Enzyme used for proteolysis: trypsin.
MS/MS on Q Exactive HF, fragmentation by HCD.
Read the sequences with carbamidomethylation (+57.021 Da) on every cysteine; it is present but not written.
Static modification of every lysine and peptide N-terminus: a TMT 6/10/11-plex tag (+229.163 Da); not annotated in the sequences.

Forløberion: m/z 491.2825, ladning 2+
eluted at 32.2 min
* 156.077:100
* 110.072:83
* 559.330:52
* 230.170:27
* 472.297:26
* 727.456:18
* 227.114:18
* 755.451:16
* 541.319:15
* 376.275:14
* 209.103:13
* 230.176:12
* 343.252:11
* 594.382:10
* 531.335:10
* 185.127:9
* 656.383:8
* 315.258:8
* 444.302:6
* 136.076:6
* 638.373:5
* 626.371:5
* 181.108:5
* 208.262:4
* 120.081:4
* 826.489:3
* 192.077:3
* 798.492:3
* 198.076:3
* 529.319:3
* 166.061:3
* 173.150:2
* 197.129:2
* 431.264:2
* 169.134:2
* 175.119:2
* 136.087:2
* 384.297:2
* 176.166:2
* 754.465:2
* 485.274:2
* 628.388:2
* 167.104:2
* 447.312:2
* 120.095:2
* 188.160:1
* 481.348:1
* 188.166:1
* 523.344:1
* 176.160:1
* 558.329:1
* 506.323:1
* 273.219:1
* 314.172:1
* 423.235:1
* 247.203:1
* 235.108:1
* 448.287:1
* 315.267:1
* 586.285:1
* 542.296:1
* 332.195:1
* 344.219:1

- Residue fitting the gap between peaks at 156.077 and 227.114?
  The two peaks differ by 71.037; this matches alanine (A), residue mass 71.037.

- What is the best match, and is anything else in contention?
  * LESPVAH [99%]

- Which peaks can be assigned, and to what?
  imm(H) at 110.072 | y1 at 156.077 | internal-PV-CO at 169.134 | internal-PV at 197.129 | y2-H2O at 209.103 | y2 at 227.114 | whole tag at 230.170 | a1 at 315.258 | b1 at 343.252 | y4 at 423.235 | a2 at 444.302 | b2 at 472.297 | a3 at 531.335 | b3-H2O at 541.319 | b3 at 559.330 | a4 at 628.388 | b4-H2O at 638.373 | b4 at 656.383 | a5 at 727.456 | b5 at 755.451 | a6 at 798.492 | b6 at 826.489

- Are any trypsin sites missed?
  Missed cleavages: none.

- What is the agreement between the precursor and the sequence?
  Compared with the calculated m/z (491.2820), the error amounts to +1.1 ppm.